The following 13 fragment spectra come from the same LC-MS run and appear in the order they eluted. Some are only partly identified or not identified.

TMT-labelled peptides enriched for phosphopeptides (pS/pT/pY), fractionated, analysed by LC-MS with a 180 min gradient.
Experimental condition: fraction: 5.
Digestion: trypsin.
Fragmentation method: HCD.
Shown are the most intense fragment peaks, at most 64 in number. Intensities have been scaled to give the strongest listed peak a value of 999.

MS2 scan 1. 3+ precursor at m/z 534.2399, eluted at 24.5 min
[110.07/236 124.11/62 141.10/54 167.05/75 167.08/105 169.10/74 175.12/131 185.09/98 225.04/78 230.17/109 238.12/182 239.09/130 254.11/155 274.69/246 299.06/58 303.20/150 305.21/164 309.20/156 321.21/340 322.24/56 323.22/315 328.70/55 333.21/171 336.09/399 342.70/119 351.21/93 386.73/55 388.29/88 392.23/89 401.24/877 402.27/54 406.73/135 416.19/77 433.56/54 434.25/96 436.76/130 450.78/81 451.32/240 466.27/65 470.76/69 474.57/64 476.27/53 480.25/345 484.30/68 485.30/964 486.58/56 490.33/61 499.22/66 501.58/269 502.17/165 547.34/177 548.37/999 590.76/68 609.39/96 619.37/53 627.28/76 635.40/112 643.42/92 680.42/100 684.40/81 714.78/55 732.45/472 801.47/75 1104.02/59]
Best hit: [+304.2071]-DDS[+79.9663]S[+79.9663]PSPK[+304.2071], probability 0.90
Order not shown by the fragments: D1-S4
Marked peaks: y2(2+) (274.69); whole tag (305.21); y3-H2O(2+) (309.20); y5-H3PO4(2+) (401.24); y1 (451.32); precursor-H3PO4(3+) (501.58); y2 (548.37); y3 (635.40); y4 (732.45); y5-H3PO4 (801.47)

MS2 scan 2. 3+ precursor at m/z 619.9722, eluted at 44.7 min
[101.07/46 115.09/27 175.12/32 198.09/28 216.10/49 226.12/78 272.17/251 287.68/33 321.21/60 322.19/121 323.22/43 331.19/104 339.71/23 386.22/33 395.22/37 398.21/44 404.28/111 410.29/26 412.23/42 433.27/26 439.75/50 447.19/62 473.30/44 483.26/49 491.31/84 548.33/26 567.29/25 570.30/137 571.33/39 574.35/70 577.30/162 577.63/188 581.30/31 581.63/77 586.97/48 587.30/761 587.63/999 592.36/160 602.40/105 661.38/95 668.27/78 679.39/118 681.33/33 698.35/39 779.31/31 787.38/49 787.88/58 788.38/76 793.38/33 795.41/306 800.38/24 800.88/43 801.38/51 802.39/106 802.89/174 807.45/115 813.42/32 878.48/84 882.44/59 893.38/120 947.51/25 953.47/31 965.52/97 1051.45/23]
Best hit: [+304.2071]-VSTSQASPQSAAS[+79.9663]PR, probability 0.95
Order not shown by the fragments: P8-Q9, S10-S13
Marked peaks: immonium Q (101.07); y1 (175.12); y2 (272.17); y8-H3PO4(2+) (398.21); b1 (404.28); y4-H3PO4 (412.23); y8(2+) (447.19); b2-H2O (473.30); y5-H3PO4 (483.26); b2 (491.31); y6-H3PO4 (570.30); b3-H2O (574.35); b3 (592.36); b4-H2O (661.38); y6 (668.27); b4 (679.39); y7-H3PO4 (698.35); y7-NH3 (779.31); y8-H3PO4 (795.41); b5 (807.45); b6 (878.48); y9-H3PO4 (882.44); y8 (893.38); b7-H2O (947.51); y10-H3PO4 (953.47); b7 (965.52); y10 (1051.45)

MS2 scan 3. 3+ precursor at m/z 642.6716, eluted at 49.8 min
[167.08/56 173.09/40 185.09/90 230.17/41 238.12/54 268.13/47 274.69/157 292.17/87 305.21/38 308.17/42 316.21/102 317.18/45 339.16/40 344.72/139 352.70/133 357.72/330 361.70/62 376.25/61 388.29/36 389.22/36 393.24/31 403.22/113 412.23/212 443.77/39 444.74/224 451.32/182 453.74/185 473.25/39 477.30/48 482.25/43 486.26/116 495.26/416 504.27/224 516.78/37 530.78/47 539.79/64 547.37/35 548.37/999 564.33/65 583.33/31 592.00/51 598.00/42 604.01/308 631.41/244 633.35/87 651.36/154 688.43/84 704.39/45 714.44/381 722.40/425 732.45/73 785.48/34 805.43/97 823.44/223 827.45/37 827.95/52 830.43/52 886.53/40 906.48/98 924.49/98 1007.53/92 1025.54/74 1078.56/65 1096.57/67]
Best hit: [+304.2071]-ATSSATTTATT[+79.9663]PK[+304.2071], probability 0.99
Order not shown by the fragments: T10-T11
Marked peaks: int AT (173.09); y2(2+) (274.69); whole tag (305.21); y3-H3PO4(2+) (316.21); b1 (376.25); y1 (451.32); b2 (477.30); y2 (548.37); b3 (564.33); y3-H3PO4 (631.41); b4-H2O (633.35); b4 (651.36); b5-H2O (704.39); b5 (722.40); y4-H3PO4 (732.45); b6-H2O (805.43); b6 (823.44); y4 (830.43); b7-H2O (906.48); b7 (924.49); b8-H2O (1007.53); b8 (1025.54); b9-H2O (1078.56); b9 (1096.57)

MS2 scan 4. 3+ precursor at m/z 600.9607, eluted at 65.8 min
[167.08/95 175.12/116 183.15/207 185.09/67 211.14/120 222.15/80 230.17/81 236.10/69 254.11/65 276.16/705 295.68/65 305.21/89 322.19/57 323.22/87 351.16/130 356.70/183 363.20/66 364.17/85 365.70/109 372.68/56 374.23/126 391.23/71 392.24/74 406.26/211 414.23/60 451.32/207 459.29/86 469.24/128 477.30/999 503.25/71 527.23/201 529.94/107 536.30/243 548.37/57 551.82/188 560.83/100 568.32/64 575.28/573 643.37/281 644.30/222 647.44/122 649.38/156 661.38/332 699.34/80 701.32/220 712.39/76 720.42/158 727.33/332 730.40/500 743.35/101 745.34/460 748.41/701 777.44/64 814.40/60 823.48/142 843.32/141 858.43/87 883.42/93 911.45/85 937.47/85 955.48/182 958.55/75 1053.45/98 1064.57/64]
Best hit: [+304.2071]-TAPSSPLTS[+79.9663]PSDTR, probability 0.98
Order not shown by the fragments: P3-S4, P6-L7, T8-S9, P10-D12
Marked peaks: int PS-H2O (167.08); y1 (175.12); int PL-CO (183.15); int PS (185.09); int PL (211.14); y2 (276.16); whole tag (305.21); b1 (406.26); b2-H2O (459.29); b2 (477.30); y9(2+) (527.23); y5 (575.28); b4-H2O (643.37); y6-H3PO4 (644.30); b4 (661.38); a5 (720.42); b5-H2O (730.40); y7-H3PO4 (745.34); b5 (748.41); y7 (843.32); y8-H3PO4 (858.43); y9-H3PO4 (955.48); b7 (958.55); y9 (1053.45)

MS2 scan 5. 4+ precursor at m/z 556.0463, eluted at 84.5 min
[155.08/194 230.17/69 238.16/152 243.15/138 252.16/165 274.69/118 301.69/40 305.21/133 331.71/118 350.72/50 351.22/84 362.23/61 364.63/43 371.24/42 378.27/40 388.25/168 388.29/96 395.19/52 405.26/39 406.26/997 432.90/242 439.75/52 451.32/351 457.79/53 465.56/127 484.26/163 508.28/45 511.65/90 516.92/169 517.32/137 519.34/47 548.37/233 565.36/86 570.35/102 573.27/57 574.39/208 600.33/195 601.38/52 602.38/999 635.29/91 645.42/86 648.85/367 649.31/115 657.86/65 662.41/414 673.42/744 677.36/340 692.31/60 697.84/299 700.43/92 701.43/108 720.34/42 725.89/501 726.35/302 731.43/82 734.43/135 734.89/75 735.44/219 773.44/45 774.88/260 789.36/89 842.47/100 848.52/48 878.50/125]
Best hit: [+304.2071]-TPVAPGPPSHFS[+79.9663]PNK[+304.2071], probability 0.98
Order not shown by the fragments: P2-V3, P8-S12
Marked peaks: int PG (155.08); whole tag (305.21); y3(2+) (331.71); a1 (378.27); b1 (406.26); y5-H3PO4(2+) (439.75); y1 (451.32); y9(3+) (465.56); y6-H3PO4(2+) (508.28); y11(3+) (516.92); y2 (565.36); int PGPPSH (573.27); a3 (574.39); y8-H3PO4(2+) (600.33); b3 (602.38); a4 (645.42); y9-H3PO4(2+) (648.85); y8(2+) (649.31); y3 (662.41); b4 (673.42); y10-H3PO4(2+) (677.36); y9(2+) (697.84); y11-H3PO4(2+) (725.89); y10(2+) (726.35); y4-H3PO4 (731.43); y11(2+) (774.88); y5-H3PO4 (878.50)

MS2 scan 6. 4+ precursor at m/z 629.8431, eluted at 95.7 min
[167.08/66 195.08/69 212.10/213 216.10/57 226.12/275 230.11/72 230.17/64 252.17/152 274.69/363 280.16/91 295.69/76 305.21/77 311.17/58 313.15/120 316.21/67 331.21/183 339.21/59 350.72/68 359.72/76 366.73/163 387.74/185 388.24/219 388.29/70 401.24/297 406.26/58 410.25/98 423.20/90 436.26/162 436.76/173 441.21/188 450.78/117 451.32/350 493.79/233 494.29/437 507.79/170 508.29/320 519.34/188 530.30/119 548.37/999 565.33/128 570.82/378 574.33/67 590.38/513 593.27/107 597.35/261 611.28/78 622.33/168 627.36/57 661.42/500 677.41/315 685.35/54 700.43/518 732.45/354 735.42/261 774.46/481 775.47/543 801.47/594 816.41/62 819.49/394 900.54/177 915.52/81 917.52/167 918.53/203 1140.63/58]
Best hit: [+304.2071]-TIAAASVQTLPQSQST[+79.9663]PK[+304.2071], probability 0.90 / [+304.2071]-TIAAASVQTLPQSQS[+79.9663]TPK[+304.2071], probability 0.10
The peaks do not settle the modification site.
Order not shown by the fragments: V7-T9, L10-Q14, S15-T16
Marked peaks (first sequence): int AAS-H2O (212.10); int AAS (230.11); y2(2+) (274.69); whole tag (305.21); int PQS (313.15); y3-H3PO4(2+) (316.21); y4-H3PO4(2+) (359.72); b1 (406.26); int PQSQ (441.21); y1 (451.32); b2 (519.34); y2 (548.37); b3 (590.38); b4 (661.42); y9(2+) (685.35); b5 (732.45); b6-H2O (801.47); y4 (816.41); b6 (819.49); b7-H2O (900.54)

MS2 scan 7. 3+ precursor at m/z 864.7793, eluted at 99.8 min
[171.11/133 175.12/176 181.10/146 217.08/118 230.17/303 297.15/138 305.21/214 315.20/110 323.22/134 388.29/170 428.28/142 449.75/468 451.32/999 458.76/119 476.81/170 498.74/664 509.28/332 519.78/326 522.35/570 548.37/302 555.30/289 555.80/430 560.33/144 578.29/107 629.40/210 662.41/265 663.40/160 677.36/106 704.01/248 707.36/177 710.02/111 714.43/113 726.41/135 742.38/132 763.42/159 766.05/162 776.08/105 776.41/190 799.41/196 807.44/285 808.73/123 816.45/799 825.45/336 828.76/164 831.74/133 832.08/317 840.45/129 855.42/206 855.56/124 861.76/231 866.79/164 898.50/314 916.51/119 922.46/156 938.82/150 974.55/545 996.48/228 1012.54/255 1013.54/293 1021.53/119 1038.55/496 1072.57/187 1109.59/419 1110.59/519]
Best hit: no reliable match

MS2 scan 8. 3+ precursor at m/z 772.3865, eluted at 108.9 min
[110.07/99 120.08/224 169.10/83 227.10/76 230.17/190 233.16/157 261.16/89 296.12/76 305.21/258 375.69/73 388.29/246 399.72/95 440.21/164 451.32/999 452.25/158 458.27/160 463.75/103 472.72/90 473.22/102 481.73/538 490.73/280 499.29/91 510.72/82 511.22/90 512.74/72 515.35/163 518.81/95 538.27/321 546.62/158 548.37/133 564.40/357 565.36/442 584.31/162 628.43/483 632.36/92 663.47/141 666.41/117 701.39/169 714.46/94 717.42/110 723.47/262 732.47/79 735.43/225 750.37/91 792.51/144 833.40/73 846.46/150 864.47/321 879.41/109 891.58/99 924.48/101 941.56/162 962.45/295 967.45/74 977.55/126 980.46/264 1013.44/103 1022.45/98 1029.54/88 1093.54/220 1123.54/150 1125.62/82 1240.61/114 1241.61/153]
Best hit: [+304.2071]-M[+15.9949]SPNETLFLES[+79.9663]TNK[+304.2071], probability 0.95
Order not shown by the fragments: S2-N4
Marked peaks: immonium F (120.08); int LF-CO (233.16); int LF (261.16); whole tag (305.21); y1 (451.32); b1 (452.25); y5-H2O(2+) (472.72); y5(2+) (481.73); y6(2+) (538.27); y2 (565.36); y3 (666.41); y4-H3PO4 (735.43); b4 (750.37); y4 (833.40); y5-H3PO4 (864.47); b5 (879.41); y5 (962.45); y6-H3PO4 (977.55); b6 (980.46); b7-CH4SO (1029.54); b7 (1093.54); b8 (1240.61); b8+i (1241.61)

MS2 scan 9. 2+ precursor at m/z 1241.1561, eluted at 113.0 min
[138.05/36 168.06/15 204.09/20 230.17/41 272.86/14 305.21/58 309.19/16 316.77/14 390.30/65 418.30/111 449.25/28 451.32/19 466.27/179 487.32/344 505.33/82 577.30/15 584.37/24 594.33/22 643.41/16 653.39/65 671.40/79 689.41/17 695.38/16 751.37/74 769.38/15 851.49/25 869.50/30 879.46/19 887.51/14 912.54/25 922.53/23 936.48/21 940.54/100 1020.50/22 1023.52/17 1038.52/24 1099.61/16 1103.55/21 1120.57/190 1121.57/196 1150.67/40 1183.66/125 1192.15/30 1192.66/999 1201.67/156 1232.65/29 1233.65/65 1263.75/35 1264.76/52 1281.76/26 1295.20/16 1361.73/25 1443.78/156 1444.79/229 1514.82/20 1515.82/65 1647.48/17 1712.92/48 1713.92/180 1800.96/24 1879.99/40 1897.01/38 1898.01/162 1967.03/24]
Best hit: [+304.2071]-LS[+79.9663]PSPTAPILPSGPSTQPPPR, probability 0.95
Order not shown by the fragments: P3-S4, P5-T6, P8-I9, P14-S15, P18-R21
Marked peaks: whole tag (305.21); a1 (390.30); b1 (418.30); y4-NH3 (449.25); y4 (466.27); b2-H3PO4 (487.32); y5-NH3 (577.30); b3-H3PO4 (584.37); y5 (594.33); b4-H3PO4 (671.40); y6 (695.38); b4-H2O (751.37); b4 (769.38); b6-H3PO4 (869.50); y8 (879.46); y9 (936.48); b7-H3PO4 (940.54); b7-H2O (1020.50); y10 (1023.52); b7 (1038.52); y11 (1120.57); y11+i (1121.57); b9-H3PO4 (1150.67); precursor-H3PO4(2+) (1192.15); precursor-NH3(2+) (1232.65); y12 (1233.65); b10-H3PO4 (1263.75); b10-H3PO4+i (1264.76); b10 (1361.73); y14 (1443.78); y14+i (1444.79); y15 (1514.82); y17 (1712.92); y19-NH3 (1879.99); y19 (1897.01)

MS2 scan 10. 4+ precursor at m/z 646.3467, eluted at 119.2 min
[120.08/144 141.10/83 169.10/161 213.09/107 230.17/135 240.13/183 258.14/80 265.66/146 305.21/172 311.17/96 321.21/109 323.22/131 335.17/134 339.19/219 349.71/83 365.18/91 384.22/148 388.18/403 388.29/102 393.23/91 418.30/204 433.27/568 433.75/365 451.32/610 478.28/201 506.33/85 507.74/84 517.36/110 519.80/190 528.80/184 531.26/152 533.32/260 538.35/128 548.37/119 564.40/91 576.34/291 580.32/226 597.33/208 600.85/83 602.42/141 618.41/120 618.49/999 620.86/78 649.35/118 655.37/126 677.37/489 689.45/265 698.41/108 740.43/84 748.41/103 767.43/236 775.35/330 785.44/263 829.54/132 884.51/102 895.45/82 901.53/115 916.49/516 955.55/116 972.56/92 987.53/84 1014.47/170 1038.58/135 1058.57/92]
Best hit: [+304.2071]-QPPASVATLASVAAPAAPPAS[+79.9663]APR, probability 0.65
Marked peaks: int AAP (240.13); int ASV (258.14); whole tag (305.21); int AAPA (311.17); y7-H3PO4(2+) (339.19); y7(2+) (388.18); b1 (433.27); y10(2+) (507.74); y6-H3PO4 (580.32); y7-H3PO4 (677.37); b4 (698.41); y8-H3PO4 (748.41); b5-H2O (767.43); y7 (775.35); b5 (785.44); b6 (884.51); y10-H3PO4 (916.49); b7 (955.55); y11-H3PO4 (987.53); y10 (1014.47); b8-H2O (1038.58); y12-H3PO4 (1058.57)

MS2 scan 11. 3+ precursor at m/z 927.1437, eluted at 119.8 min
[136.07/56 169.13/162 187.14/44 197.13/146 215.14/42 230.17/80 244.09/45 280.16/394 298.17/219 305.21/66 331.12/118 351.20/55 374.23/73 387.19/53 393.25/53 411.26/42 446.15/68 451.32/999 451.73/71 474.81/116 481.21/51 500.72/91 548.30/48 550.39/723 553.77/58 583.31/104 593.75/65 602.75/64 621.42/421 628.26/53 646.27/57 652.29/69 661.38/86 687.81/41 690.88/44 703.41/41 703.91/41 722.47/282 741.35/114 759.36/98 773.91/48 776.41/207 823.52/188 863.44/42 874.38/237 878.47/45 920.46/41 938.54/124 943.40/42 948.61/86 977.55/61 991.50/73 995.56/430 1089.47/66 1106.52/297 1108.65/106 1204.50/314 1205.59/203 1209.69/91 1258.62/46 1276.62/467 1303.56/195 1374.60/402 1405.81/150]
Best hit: [+304.2071]-S[+79.9663]SSLDSGADVAPVTLGDTTAVK[+304.2071], probability 0.80 / [+304.2071]-SS[+79.9663]SLDSGADVAPVTLGDTTAVK[+304.2071], probability 0.15
The peaks do not settle the modification site.
Marked peaks (first sequence): int PV-CO (169.13); int TL-CO (187.14); int PV (197.13); int TL (215.14); int GAD (244.09); int PVT-H2O (280.16); int PVT (298.17); whole tag (305.21); int DSGA (331.12); int TLGD (387.19); int PVTL (411.26); y1 (451.32); b3-H3PO4 (548.30); y2 (550.39); int PVTLGD (583.31); y3 (621.42); b3-H2O (628.26); b3 (646.27); b4-H3PO4 (661.38); y11(2+) (703.41); y11(2+)+i (703.91); y4 (722.47); b4-H2O (741.35); b4 (759.36); b5-H3PO4 (776.41); y5 (823.52); b6-H3PO4 (863.44); b5 (874.38); b7-H3PO4 (920.46); y6 (938.54); b6-H2O (943.40); y7-H2O (977.55); b8-H3PO4 (991.50); y7 (995.56); b8 (1089.47); b9-H3PO4 (1106.52); y8 (1108.65); b9 (1204.50); b10-H3PO4 (1205.59); y9 (1209.69); b11-H3PO4 (1276.62); b10 (1303.56); b11 (1374.60); y11 (1405.81)

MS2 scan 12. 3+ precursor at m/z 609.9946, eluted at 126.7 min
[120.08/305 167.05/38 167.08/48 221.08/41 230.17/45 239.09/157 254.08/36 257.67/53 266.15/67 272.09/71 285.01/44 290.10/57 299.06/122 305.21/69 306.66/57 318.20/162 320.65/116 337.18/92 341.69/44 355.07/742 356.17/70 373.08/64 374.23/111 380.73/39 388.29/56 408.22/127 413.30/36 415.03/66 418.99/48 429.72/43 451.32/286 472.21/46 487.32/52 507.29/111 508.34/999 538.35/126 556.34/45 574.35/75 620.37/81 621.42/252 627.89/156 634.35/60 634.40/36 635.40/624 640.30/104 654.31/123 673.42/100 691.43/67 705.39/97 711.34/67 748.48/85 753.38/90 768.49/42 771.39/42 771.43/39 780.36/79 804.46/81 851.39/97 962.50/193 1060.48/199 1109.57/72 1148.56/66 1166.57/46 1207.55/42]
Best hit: [+304.2071]-S[+79.9663]LSVSSDFLGK[+304.2071], probability 0.99
Order not shown by the fragments: L2-V4, S5-D7
Marked peaks: immonium F (120.08); int SSD-H2O (272.09); int SSD (290.10); whole tag (305.21); y1 (451.32); b1 (472.21); b2-H3PO4 (487.32); y2 (508.34); b3-H3PO4 (574.35); y3 (621.42); b3-H2O (654.31); b4-H3PO4 (673.42); b4-H2O (753.38); y4 (768.49); b4 (771.39); b7-H3PO4 (962.50); b7 (1060.48); b8-H3PO4 (1109.57); b8 (1207.55)

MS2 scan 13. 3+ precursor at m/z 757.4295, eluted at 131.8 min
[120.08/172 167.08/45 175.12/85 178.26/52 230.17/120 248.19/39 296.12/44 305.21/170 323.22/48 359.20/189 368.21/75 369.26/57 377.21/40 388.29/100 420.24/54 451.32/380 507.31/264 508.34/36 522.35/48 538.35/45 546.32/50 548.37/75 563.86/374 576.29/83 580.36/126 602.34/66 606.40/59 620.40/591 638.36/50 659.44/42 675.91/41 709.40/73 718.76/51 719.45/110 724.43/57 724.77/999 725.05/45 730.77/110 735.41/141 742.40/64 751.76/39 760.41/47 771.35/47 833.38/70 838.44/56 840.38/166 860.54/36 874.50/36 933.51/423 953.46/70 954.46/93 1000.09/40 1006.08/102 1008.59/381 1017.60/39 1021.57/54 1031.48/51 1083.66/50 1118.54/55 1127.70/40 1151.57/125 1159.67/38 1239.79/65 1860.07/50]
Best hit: [+304.2071]-K[+304.2071]FELLPTPPLS[+79.9663]PSR, probability 0.95
Order not shown by the fragments: F2-E3, P6-T7, P8-S11, P12-S13
Marked peaks: immonium F (120.08); y1 (175.12); whole tag (305.21); y3 (359.20); y7-H3PO4(2+) (368.21); b1(2+) (369.26); b3(2+) (507.31); b4(2+) (563.86); b5(2+) (620.40); y6-H3PO4 (638.36); b7(2+) (719.45); precursor-H3PO4(3+) (724.77); y7-H3PO4 (735.41); y7 (833.38); y9-H3PO4 (933.51); y9 (1031.48); y11-H3PO4 (1159.67); b5 (1239.79)